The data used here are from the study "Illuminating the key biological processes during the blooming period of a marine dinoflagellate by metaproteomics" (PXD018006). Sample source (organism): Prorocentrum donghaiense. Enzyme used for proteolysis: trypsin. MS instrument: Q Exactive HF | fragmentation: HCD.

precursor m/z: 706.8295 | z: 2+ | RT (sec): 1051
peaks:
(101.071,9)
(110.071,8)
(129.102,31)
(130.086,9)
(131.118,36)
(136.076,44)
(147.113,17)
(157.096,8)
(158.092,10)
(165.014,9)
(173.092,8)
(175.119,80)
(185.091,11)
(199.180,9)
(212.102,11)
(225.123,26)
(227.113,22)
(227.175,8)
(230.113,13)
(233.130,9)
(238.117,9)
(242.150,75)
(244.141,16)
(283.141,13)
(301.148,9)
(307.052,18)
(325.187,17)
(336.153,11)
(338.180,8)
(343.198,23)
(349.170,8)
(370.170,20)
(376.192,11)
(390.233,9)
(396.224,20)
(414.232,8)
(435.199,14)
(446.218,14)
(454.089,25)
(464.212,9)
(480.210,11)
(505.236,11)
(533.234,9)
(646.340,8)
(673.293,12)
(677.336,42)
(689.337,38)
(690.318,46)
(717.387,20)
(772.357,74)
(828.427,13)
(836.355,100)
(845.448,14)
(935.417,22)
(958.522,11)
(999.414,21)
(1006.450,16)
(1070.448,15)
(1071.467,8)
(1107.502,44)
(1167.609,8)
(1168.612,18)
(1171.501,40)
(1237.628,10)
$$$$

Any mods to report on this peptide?
Yes, this peptide has oxidation on M8.

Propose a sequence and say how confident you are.
IQTAYPSM[Oxidation]EGSGR
Conf.: almost certain, 99%
Not ruled out: n/a

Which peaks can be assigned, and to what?
836.355: y(8) | 175.119: y(1) | 242.150: b(2) | 772.357: y(8)-CH4SO | 1107.502: y(11)-CH4SO | 136.076: Y immonium | 1171.501: y(11) | 225.123: b(2)-NH3 | 343.198: b(3) | 935.417: y(9)-CH4SO | 999.414: y(9) | 396.224: b(4)-H2O | 325.187: b(3)-H2O | 1006.450: y(10)-CH4SO | 1070.448: y(10) | 283.141: int. QTA-H2O | 376.192: y(4) | 336.153: int. TAY | 505.236: y(5) | 158.092: y(1)-NH3 | 301.148: int. QTA | 464.212: int. QTAY | 101.071: Q immonium | 414.232: b(4)

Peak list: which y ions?
y1, y4, y5, y8, y9, y10 and y11.

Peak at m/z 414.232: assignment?
At m/z 414.232: b(4), corresponding to the first 4 residues (IQTA), charge 1+.